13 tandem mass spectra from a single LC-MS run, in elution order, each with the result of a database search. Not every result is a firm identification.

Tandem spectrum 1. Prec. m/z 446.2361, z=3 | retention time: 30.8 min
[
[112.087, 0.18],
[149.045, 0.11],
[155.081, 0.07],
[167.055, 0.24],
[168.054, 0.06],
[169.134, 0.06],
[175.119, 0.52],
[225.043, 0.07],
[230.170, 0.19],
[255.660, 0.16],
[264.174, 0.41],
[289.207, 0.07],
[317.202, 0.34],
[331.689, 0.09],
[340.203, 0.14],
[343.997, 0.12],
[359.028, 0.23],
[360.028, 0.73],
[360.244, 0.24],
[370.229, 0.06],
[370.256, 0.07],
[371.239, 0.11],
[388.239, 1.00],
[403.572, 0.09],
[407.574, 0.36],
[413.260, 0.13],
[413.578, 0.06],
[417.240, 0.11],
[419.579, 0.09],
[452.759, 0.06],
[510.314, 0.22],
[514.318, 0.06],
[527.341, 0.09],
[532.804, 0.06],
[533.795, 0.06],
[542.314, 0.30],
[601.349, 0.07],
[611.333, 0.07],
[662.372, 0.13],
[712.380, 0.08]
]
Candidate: [TMT6plex]-SAPGST[Phospho]PVRR
Conf.: 0.70
Next best: [TMT6plex]-SAPGS[Phospho]TPVRR (prob. 0.30)
Positional isomers that this scan does not fully resolve.
Assigned peaks for the leading candidate: 112.087 = imm. R-NH3, 155.081 = internal PG, 175.119 = y1, 230.170 = intact tag, 255.660 = y4-NH3^2, 264.174 = y4^2, 289.207 = a1, 317.202 = b1, 360.244 = a2, 370.229 = b2-H2O, 388.239 = b2, 413.260 = y3-NH3, 413.578 = parent-H3PO4^3, 510.314 = y4-NH3, 514.318 = a4, 527.341 = y4, 532.804 = b9-H3PO4^2, 542.314 = b4, 611.333 = b5-H2O, 712.380 = b6-H3PO4

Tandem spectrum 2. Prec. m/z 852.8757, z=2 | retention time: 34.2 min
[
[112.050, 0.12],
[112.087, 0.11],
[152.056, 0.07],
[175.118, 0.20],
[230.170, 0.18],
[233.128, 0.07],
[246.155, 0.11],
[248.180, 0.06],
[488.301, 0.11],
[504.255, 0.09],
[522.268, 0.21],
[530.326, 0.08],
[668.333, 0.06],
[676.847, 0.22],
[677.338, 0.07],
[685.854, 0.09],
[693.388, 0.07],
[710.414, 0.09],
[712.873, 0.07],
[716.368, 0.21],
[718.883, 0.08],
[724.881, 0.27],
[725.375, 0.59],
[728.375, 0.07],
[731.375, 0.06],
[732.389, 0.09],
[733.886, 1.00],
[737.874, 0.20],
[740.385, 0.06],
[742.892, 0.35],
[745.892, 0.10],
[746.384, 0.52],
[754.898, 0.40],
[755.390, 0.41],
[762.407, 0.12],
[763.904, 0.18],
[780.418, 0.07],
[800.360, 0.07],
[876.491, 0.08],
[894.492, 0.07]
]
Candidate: [TMT6plex]-GSRYS[Phospho]RS[Phospho]PYSR
Conf.: 0.50
Next best: [TMT6plex]-GSRYSRS[Phospho]PYS[Phospho]R (prob. 0.35)
Positional isomers that this scan does not fully resolve.
Assigned peaks for the leading candidate: 112.087 = imm. R-NH3, 175.118 = y1, 230.170 = intact tag, 504.255 = y4-H2O, 522.268 = y4, 530.326 = b3, 693.388 = b4, 762.407 = b5-H3PO4

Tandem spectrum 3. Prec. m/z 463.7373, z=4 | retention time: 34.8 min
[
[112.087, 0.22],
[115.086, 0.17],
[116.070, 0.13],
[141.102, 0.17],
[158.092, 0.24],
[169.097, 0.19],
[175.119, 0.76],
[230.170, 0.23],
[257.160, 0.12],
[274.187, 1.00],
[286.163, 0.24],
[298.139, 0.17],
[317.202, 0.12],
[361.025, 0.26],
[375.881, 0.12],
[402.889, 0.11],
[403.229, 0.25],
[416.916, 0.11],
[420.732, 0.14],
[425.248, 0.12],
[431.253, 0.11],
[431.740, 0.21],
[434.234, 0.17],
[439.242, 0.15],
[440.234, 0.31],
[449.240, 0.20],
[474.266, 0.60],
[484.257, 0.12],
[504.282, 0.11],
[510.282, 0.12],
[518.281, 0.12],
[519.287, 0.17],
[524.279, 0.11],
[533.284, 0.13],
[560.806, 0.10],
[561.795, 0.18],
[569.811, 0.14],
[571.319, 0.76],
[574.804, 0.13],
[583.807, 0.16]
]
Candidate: [TMT6plex]-SS[Phospho]SERRPATPAEVR
Conf.: 0.45
Next best: [TMT6plex]-SSS[Phospho]ERRPATPAEVR (prob. 0.25); [TMT6plex]-SSSERRPAT[Phospho]PAEVR (prob. 0.20); [TMT6plex]-S[Phospho]SSERRPATPAEVR (prob. 0.05)
Positional isomers that this scan does not fully resolve.
Assigned peaks for the leading candidate: 112.087 = imm. R-NH3, 141.102 = internal PA-CO, 158.092 = y1-NH3, 169.097 = internal PA, 175.119 = y1, 230.170 = intact tag, 257.160 = y2-NH3, 274.187 = y2, 286.163 = y5^2, 298.139 = internal PAE, 317.202 = b1, 403.229 = y3, 420.732 = y8^2, 439.242 = parent-H3PO4^4, 474.266 = y4, 571.319 = y5

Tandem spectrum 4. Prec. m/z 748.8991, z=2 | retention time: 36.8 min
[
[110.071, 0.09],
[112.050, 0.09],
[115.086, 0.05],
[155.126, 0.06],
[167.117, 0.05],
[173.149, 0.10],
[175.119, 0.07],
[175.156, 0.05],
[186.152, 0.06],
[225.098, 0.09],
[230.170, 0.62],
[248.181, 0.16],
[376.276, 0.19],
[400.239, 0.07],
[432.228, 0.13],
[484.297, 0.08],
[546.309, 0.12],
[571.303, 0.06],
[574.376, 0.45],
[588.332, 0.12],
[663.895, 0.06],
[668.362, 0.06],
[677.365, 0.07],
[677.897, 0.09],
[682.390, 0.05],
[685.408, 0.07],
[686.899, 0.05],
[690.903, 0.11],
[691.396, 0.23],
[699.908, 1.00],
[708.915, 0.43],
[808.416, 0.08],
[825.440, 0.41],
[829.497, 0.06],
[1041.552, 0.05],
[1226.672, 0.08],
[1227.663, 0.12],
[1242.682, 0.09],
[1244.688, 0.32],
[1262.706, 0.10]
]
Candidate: [TMT6plex]-SDRGPT[Phospho]PTK[TMT6plex]
Conf.: 0.95
Next best: -
Assigned peaks: 230.170 = intact tag, 376.276 = y1, 432.228 = b2, 484.297 = y7-H3PO4^2, 571.303 = b3-NH3, 574.376 = y3, 588.332 = b3, 699.908 = parent-H3PO4^2, 825.440 = b6-H3PO4

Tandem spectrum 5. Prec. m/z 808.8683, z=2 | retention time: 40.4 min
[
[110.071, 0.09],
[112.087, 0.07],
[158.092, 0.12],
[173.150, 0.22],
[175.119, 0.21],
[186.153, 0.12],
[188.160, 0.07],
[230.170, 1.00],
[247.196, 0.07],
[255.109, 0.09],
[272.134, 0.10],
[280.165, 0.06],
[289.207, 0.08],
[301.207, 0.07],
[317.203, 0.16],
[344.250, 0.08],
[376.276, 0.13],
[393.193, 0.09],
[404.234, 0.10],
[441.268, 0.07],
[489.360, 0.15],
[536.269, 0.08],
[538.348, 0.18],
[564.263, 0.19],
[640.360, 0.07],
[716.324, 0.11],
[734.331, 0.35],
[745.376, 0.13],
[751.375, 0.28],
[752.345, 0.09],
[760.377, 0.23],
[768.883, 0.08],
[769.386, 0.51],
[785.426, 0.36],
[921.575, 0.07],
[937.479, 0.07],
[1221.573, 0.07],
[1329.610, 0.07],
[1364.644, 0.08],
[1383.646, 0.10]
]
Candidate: [TMT6plex]-SSC[Carbamidomethyl]ST[Phospho]PLSQANR
Conf.: 0.70
Next best: [TMT6plex]-SSC[Carbamidomethyl]S[Phospho]TPLSQANR (prob. 0.15)
Positional isomers that this scan does not fully resolve.
Assigned peaks for the leading candidate: 112.087 = imm. R-NH3, 158.092 = y1-NH3, 175.119 = y1, 230.170 = intact tag, 272.134 = y2-NH3, 289.207 = a1, 317.203 = b1, 404.234 = b2, 536.269 = a3, 564.263 = b3, 734.331 = b5-H3PO4, 785.426 = y7

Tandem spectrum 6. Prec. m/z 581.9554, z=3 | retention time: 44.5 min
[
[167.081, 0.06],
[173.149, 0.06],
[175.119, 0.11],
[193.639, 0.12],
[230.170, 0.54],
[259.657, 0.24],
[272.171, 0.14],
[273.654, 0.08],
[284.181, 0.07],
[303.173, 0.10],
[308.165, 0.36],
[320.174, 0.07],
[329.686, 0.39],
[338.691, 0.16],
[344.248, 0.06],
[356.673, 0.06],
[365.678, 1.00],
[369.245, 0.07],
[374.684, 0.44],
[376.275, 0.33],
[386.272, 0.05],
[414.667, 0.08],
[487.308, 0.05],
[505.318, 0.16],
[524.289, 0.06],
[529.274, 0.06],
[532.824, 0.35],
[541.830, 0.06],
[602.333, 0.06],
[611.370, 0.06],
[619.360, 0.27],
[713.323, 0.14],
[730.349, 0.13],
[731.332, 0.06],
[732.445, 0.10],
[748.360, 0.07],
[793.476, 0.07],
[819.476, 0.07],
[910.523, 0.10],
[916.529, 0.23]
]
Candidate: [TMT6plex]-RC[Carbamidomethyl]S[Phospho]DPSLNEK[TMT6plex]
Conf.: 0.99
Next best: -
Assigned peaks: 193.639 = b1^2, 230.170 = intact tag, 273.654 = b2^2, 308.165 = b3-H3PO4^2, 365.678 = b4-H3PO4^2, 376.275 = y1, 386.272 = b1, 414.667 = b4^2, 487.308 = y2-H2O, 505.318 = y2, 529.274 = b2-NH3, 602.333 = y3-NH3, 619.360 = y3, 730.349 = b4-H3PO4, 732.445 = y4, 819.476 = y5, 916.529 = y6

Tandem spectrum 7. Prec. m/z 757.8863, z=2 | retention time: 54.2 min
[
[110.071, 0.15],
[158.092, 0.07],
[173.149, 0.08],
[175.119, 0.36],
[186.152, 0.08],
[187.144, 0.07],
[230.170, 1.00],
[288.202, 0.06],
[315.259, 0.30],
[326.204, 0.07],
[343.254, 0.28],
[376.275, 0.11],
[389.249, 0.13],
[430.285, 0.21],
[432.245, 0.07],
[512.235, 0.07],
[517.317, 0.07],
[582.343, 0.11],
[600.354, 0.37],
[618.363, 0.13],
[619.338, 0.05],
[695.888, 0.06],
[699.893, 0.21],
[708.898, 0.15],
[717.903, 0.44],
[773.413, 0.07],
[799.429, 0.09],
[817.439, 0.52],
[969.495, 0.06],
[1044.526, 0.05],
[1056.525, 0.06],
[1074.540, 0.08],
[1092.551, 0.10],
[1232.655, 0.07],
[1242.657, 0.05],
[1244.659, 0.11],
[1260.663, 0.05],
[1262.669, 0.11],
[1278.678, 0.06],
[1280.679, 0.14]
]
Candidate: [TMT6plex]-ISST[Phospho]PTTETIR
Conf.: 0.90
Next best: [TMT6plex]-ISSTPT[Phospho]TETIR (prob. 0.05)
Positional isomers that this scan does not fully resolve.
Assigned peaks for the leading candidate: 158.092 = y1-NH3, 175.119 = y1, 230.170 = intact tag, 288.202 = y2, 315.259 = a1, 343.254 = b1, 389.249 = y3, 430.285 = b2, 517.317 = b3, 600.354 = b4-H3PO4, 619.338 = y5, 708.898 = parent-H3PO4^2, 799.429 = y7-H2O, 817.439 = y7, 1074.540 = y10-H3PO4

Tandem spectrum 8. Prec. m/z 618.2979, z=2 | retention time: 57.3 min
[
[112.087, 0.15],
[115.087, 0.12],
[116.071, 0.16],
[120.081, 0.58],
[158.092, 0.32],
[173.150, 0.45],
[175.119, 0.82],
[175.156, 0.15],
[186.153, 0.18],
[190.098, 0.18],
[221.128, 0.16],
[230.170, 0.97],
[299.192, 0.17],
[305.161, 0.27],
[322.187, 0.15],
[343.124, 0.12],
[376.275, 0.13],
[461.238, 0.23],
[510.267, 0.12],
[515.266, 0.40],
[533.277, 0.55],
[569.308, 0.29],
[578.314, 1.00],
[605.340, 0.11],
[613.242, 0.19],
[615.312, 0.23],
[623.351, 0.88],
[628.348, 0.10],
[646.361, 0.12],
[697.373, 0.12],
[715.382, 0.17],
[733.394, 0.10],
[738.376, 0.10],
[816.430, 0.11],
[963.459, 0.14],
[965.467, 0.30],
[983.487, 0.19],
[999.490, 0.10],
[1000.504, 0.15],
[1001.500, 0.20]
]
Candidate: [TMT6plex]-S[Phospho]TDISTFR
Conf.: 0.85
Next best: [TMT6plex]-ST[Phospho]DISTFR (prob. 0.10)
Positional isomers that this scan does not fully resolve.
Assigned peaks for the leading candidate: 112.087 = imm. R-NH3, 120.081 = imm. F, 158.092 = y1-NH3, 175.119 = y1, 230.170 = intact tag, 305.161 = y2-NH3, 322.187 = y2, 510.267 = y4, 515.266 = b3-H3PO4, 569.308 = parent-H3PO4^2, 605.340 = y5-H2O, 613.242 = b3, 623.351 = y5, 628.348 = b4-H3PO4, 715.382 = b5-H3PO4, 738.376 = y6, 816.430 = b6-H3PO4

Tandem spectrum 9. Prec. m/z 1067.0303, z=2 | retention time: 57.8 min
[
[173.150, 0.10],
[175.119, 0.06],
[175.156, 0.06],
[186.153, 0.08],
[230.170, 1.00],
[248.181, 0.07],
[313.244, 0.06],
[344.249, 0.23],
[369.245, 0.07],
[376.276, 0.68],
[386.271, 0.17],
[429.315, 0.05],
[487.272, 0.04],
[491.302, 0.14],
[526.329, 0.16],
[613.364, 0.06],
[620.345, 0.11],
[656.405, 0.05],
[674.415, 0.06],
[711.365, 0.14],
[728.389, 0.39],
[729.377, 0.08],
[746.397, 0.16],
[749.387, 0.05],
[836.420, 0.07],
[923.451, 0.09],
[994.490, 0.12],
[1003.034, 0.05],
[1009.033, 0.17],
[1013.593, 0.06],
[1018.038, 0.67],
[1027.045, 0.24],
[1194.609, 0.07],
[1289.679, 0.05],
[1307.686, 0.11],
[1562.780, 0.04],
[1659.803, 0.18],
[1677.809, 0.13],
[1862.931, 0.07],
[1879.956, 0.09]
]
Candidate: [TMT6plex]-RASSDLS[Phospho]IASSEEDK[TMT6plex]
Conf.: 0.70
Next best: [TMT6plex]-RAS[Phospho]SDLSIASSEEDK[TMT6plex] (prob. 0.15); [TMT6plex]-RASS[Phospho]DLSIASSEEDK[TMT6plex] (prob. 0.15)
Positional isomers that this scan does not fully resolve.
Assigned peaks for the leading candidate: 230.170 = intact tag, 376.276 = y1, 386.271 = b1, 429.315 = a2, 491.302 = y2, 526.329 = b3-H2O, 613.364 = b4-H2O, 620.345 = y3, 728.389 = b5-H2O, 729.377 = b5-NH3, 746.397 = b5, 749.387 = y4, 836.420 = y5, 923.451 = y6, 994.490 = y7, 1018.038 = parent-H3PO4^2, 1289.679 = y10-H3PO4, 1659.803 = b14-H3PO4

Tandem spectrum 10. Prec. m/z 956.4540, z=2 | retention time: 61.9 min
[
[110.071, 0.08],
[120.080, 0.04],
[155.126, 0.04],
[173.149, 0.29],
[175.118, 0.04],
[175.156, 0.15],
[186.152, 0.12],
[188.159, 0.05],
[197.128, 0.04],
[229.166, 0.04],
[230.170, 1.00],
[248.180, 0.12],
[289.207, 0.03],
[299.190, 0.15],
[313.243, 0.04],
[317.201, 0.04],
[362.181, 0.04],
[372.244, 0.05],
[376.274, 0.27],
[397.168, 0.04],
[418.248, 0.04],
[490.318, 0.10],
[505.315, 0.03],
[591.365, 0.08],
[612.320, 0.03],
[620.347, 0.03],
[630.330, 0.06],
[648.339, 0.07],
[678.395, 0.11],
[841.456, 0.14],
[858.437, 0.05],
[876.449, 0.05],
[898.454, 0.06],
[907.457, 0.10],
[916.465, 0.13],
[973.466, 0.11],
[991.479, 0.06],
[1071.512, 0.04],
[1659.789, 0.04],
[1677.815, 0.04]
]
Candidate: [TMT6plex]-STT[Phospho]ELDDYSTNK[TMT6plex]
Conf.: 0.65
Next best: [TMT6plex]-S[Phospho]TTELDDYSTNK[TMT6plex] (prob. 0.20); [TMT6plex]-STTELDDY[Phospho]STNK[TMT6plex] (prob. 0.15)
Positional isomers that this scan does not fully resolve.
Assigned peaks for the leading candidate: 230.170 = intact tag, 289.207 = a1, 317.201 = b1, 376.274 = y1, 418.248 = b2, 490.318 = y2, 591.365 = y3, 630.330 = b4-H3PO4, 678.395 = y4, 841.456 = y5, 858.437 = b6-H3PO4, 907.457 = parent-H3PO4^2, 973.466 = b7-H3PO4, 1071.512 = y7

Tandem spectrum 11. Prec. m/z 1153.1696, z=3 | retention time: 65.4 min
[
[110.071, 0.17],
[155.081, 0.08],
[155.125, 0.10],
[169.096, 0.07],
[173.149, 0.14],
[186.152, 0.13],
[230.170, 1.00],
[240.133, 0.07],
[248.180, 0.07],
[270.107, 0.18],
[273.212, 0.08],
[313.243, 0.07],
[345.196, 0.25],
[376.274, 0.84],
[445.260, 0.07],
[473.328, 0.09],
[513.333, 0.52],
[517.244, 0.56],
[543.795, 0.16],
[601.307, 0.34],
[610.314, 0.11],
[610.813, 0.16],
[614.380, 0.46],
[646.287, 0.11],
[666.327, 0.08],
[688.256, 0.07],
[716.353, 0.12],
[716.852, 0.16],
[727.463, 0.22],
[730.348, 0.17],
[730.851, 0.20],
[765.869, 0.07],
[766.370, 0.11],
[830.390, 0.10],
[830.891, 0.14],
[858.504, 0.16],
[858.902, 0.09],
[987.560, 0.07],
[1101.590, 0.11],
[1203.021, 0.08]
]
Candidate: [TMT6plex]-DGDEK[TMT6plex]T[Phospho]DEEAEGPYS[Phospho]DNEMLTHK[TMT6plex]
Conf.: 0.55
Next best: [TMT6plex]-DGDEK[TMT6plex]T[Phospho]DEEAEGPY[Phospho]SDNEMLTHK[TMT6plex] (prob. 0.40)
Positional isomers that this scan does not fully resolve.
Assigned peaks for the leading candidate: 110.071 = imm. H, 155.081 = internal GP, 230.170 = intact tag, 345.196 = b1, 376.274 = y1, 513.333 = y2, 517.244 = b3, 543.795 = b6-H3PO4^2, 601.307 = b7-H3PO4^2, 614.380 = y3, 646.287 = b4, 727.463 = y4, 730.348 = b9-H3PO4^2, 730.851 = b9-H3PO4^2 M+1, 765.869 = b10-H3PO4^2, 766.370 = b10-H3PO4^2 M+1, 830.390 = b11-H3PO4^2, 830.891 = b11-H3PO4^2 M+1, 858.504 = y5, 858.902 = b12-H3PO4^2, 1101.590 = y7

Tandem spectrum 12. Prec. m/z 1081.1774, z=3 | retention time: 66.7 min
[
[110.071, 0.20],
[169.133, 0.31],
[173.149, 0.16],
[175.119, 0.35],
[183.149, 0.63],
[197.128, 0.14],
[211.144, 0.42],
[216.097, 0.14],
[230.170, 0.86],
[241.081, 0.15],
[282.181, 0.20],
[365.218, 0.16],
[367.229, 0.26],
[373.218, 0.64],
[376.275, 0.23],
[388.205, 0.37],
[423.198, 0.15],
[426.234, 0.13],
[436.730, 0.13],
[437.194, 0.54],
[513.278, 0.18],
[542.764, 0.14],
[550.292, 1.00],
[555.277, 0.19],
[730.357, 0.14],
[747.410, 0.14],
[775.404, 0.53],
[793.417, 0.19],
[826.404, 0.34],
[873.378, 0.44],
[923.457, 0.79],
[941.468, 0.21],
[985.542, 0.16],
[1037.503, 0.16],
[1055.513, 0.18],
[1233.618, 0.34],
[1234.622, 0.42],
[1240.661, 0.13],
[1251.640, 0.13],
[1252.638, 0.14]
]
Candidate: [TMT6plex]-HGGS[Phospho]PQPLATTPLSQEPVNPPSEAS[Phospho]PTR
Conf.: 0.85
Next best: -
Assigned peaks: 110.071 = imm. H, 169.133 = internal PV-CO, 175.119 = y1, 183.149 = internal PL-CO, 197.128 = internal PV, 211.144 = internal PL, 216.097 = internal SQ, 230.170 = intact tag, 282.181 = internal PLA, 367.229 = b1, 373.218 = y3, 388.205 = b6-H3PO4^2, 426.234 = internal PLSQ, 436.730 = b7-H3PO4^2, 437.194 = b6^2, 513.278 = y5-H3PO4, 550.292 = b4-H3PO4, 555.277 = internal PLSQE, 775.404 = b6-H3PO4, 826.404 = y8-H3PO4, 873.378 = b6, 923.457 = y9-H3PO4, 985.542 = b8-H3PO4, 1037.503 = y10-H3PO4, 1233.618 = y12-H3PO4, 1234.622 = y12-H3PO4 M+1

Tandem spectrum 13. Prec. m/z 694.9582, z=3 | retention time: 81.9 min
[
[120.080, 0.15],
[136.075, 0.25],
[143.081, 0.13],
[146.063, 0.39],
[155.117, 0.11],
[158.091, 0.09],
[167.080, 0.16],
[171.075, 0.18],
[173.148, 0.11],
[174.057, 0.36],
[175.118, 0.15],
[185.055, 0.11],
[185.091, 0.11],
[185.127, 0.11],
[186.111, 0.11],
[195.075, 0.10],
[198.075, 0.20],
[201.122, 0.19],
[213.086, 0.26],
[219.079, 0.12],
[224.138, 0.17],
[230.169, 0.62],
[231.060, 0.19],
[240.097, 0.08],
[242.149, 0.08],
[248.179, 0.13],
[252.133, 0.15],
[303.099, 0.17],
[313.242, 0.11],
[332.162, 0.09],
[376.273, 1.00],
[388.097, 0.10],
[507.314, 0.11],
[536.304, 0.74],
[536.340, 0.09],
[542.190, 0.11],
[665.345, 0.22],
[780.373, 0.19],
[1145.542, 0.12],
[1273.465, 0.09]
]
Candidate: [Acetyl]-METSSMLSS[Phospho]LNDEC[Carbamidomethyl]K[TMT6plex]
Conf.: 0.25
Next best: [Acetyl]-METSSMLS[Phospho]SLNDEC[Carbamidomethyl]K[TMT6plex] (prob. 0.20); [Acetyl]-METSS[Phospho]MLSSLNDEC[Carbamidomethyl]K[TMT6plex] (prob. 0.20); [Acetyl]-METS[Phospho]SMLSSLNDEC[Carbamidomethyl]K[TMT6plex] (prob. 0.15)
Positional isomers that this scan does not fully resolve.
Assigned peaks for the leading candidate: 146.063 = a1, 174.057 = b1, 230.169 = intact tag, 303.099 = b2, 332.162 = internal SML, 376.273 = y1, 536.304 = y2, 665.345 = y3, 780.373 = y4

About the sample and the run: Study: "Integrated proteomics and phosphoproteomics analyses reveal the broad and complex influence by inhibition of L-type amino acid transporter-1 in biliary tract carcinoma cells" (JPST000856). The sample under study is from Homo sapiens. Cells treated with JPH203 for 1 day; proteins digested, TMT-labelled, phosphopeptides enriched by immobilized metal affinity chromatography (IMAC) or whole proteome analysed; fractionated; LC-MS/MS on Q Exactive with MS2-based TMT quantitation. Sample details: strain: HuCCT1; material: biliary tract cancer cells; extract: IMAC phosphopeptide enrichment. The protein sample was treated with trypsin for digestion. Note that the instrument was Q Exactive.